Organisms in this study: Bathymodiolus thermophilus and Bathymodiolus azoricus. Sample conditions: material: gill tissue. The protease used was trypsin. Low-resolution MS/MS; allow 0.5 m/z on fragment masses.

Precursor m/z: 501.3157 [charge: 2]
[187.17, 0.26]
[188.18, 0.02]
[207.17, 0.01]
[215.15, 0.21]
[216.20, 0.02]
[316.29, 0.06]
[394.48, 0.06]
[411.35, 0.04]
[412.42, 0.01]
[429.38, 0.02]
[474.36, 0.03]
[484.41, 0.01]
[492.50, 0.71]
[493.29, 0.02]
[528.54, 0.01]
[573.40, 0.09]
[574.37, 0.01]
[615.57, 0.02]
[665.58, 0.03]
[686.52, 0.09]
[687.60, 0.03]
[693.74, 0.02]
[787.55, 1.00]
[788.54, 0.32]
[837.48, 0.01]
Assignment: TITLVDVLK
Match confidence: 99%
Runners-up: none
PTMs: none
Molecular formula: C46H84N10O14
Precursor error: -0.0 ppm
Cleavages seen: 4 of 8
Stretches of unproven order: T1-I2, D6-K9
Marked peaks: [(474.36, "y4"), (573.40, "y5"), (686.52, "y6"), (787.55, "y7"), (394.48, "y7++"), (215.15, "b2"), (316.29, "b3"), (429.38, "b4"), (411.35, "b4-H2O"), (187.17, "a2"), (615.57, "a6"), (492.50, "precursor-H2O++"), (412.42, "b4-H2O isotope"), (574.37, "y5 isotope"), (687.60, "y6 isotope"), (788.54, "y7 isotope")]